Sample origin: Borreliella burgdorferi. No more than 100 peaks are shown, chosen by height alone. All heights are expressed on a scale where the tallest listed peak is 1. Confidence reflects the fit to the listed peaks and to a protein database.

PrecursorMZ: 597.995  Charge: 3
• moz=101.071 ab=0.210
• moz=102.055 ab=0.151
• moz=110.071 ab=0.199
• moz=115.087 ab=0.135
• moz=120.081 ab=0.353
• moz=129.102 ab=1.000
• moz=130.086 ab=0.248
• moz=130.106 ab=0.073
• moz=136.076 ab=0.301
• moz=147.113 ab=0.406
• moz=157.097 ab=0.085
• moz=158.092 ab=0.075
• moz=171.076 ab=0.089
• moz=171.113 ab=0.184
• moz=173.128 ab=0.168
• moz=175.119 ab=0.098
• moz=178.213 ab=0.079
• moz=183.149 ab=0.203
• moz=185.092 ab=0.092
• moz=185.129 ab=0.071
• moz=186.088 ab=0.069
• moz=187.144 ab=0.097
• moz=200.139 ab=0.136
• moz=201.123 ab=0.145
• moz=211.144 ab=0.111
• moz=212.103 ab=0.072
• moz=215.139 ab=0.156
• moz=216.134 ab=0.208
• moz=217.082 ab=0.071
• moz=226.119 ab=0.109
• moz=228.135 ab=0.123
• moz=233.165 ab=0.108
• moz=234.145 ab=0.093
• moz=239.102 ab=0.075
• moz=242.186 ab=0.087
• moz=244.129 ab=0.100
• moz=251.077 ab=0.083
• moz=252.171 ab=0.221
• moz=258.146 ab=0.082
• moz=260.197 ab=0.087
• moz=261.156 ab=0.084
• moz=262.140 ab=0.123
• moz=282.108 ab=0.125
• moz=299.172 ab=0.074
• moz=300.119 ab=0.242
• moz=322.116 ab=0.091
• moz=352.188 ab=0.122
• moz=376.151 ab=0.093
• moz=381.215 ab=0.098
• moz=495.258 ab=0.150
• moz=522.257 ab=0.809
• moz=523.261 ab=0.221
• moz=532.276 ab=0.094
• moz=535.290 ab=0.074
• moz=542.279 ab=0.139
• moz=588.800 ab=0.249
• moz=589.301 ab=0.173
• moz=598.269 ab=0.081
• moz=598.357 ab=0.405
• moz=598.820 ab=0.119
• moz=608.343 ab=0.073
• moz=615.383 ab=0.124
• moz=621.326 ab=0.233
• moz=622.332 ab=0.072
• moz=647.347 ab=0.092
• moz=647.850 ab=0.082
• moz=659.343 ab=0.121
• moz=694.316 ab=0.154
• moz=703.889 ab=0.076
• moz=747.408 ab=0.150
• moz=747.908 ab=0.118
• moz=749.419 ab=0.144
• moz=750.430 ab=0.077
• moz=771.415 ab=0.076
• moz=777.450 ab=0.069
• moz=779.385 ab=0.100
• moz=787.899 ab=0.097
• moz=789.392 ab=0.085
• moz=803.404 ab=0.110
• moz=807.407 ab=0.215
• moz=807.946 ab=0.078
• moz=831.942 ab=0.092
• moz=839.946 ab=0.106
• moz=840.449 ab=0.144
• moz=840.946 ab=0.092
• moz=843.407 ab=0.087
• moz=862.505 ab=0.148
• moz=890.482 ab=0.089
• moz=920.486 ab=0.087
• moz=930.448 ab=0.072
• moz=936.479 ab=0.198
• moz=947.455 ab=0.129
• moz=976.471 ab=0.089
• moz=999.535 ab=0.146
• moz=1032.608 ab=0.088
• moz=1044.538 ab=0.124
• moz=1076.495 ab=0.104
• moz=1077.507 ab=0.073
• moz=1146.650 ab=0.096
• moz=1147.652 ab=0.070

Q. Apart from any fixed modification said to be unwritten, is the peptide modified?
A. Yes, the peptide carries oxidation on M6.

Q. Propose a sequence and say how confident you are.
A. IGQSIM(ox)NGIIKVPYDK
Match confidence: 99%

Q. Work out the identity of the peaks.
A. 101.071 (immonium Q), 129.102 (y1-H2O+), 130.086 (y1-NH3+), 130.106 (y1-H2O+ M+1), 136.076 (immonium Y), 147.113 (y1+), 171.113 (b2+), 244.129 (y2-H2O+), 262.140 (y2+), 299.172 (b3+), 376.151 (int PYD), 522.257 (y4+), 523.261 (y4+ M+1), 621.326 (y5+), 622.332 (y5+ M+1), 647.347 (y11++), 647.850 (y11++ M+1), 703.889 (y12++), 747.408 (y13++), 747.908 (y13++ M+1), 749.419 (y6+), 750.430 (y6+ M+1), 807.946 (y15-CH4SO++), 839.946 (y15++), 840.449 (y15++ M+1), 840.946 (y15++ M+2), 862.505 (y7+), 1032.608 (y9+), 1146.650 (y10+), 1147.652 (y10+ M+1)

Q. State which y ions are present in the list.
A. y1, y2, y4, y5, y6, y7, y9, y10, y11, y12, y13 and y15.